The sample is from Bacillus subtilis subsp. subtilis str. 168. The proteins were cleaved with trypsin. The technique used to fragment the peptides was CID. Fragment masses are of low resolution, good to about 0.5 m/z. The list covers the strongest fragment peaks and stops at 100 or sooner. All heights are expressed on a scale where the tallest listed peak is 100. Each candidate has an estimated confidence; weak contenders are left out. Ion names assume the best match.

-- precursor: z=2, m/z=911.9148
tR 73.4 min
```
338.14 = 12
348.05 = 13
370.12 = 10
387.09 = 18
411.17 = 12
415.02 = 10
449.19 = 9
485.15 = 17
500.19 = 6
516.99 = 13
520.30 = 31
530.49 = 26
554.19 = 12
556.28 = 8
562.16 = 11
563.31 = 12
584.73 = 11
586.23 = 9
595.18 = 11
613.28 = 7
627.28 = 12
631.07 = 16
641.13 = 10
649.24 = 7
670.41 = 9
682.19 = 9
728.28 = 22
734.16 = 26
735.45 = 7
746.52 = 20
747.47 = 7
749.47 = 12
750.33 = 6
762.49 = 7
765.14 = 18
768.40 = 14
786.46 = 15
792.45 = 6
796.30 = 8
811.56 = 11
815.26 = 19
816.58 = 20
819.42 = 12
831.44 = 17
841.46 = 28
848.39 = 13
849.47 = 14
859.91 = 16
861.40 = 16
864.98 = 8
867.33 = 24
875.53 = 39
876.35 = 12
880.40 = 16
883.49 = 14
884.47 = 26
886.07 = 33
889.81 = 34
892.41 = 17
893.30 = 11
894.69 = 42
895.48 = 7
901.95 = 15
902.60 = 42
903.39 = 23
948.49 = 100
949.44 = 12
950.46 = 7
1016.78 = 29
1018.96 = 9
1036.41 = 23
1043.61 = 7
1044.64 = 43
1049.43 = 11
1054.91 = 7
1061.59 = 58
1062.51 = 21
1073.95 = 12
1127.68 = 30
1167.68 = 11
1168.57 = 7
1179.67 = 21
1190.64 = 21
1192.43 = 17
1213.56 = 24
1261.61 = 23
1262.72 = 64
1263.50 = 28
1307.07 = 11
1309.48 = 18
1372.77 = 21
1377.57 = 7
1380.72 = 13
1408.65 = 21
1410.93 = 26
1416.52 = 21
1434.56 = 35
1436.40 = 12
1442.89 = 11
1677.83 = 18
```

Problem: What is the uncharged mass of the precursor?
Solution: A neutral mass of 1821.815 Da follows from (m/z − 1.00728) × 2.

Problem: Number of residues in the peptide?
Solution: 16 amino acid residues.

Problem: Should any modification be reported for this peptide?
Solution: Yes, this peptide carries oxidation on M5.

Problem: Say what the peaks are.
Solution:
- y6, 746.52
- y7 +D, 861.40
- y8 +S, 948.49
- y9 +L, 1061.59
- y10 +E, 1190.64
- y11 +A, 1261.61
- y12 +M(+15.99), 1408.65
- b5, 562.16
- b7 +AE, 762.49
- b8 +L, 875.53
- b11 +SDD, 1192.43
- b13 +IE, 1434.56
- y4-H2O, 500.19
- y5-H2O, 613.28
- y9-H2O, 1043.61
- b13-H2O, 1416.52
- a10, 1049.43
- precursor-H2O++, 902.60
- y6 M+1, 747.47
- b8 M+1, 876.35
- y8 M+1, 949.44
- y9 M+1, 1062.51

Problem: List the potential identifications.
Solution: IDGEM(+15.99)AELSDDIELEK
Reliability: very high

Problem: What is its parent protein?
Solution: UvrABC system protein A (uvrA, O34863), residues 181 to 196.

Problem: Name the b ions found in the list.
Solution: b5, b7, b8, b11 and b13.

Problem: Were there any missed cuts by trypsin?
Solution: There are none.

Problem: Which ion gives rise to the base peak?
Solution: The m/z 948.49 peak is y8, meaning the last 8 residues (SDDIELEK), charge 1+.